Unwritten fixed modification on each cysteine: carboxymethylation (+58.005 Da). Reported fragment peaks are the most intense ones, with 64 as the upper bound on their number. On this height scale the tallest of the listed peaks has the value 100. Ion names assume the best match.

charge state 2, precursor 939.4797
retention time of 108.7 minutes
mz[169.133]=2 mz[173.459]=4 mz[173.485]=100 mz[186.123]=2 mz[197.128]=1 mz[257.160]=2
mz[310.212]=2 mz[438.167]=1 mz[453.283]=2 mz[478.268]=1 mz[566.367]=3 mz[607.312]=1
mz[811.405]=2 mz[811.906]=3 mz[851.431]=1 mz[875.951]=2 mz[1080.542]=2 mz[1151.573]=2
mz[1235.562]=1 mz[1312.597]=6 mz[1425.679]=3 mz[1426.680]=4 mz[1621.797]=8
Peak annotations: y14 = 1621.797, y11 = 1312.597, y12+i = 1426.680, y12 = 1425.679, y14²⁺+i = 811.906, b6 = 566.367, y10 = 1151.573, y14²⁺ = 811.405, y9 = 1080.542, b3 = 257.160, b5 = 453.283, internal PVI = 310.212, y4 = 478.268, y5 = 607.312, y7 = 851.431
Rank 1: AGKPVICATQMLESMIK
Match probability: 99%
Molecular formula: C80H140N20O25S3 | Explained intensity: 27% | Backbone bonds with an ion: 8 of 16 | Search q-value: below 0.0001 | Residues the ladder does not order: A1-K3, P4-V5, T9-Q10, M11-L12, S14-K17

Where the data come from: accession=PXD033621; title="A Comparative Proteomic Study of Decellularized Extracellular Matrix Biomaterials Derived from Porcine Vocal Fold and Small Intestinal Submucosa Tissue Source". The sample was prepared from Sus scrofa. Sample details: material: vocal fold; treatment: native (not decellularized). The digestion used trypsin. Measurements were performed with Orbitrap Fusion as the instrument.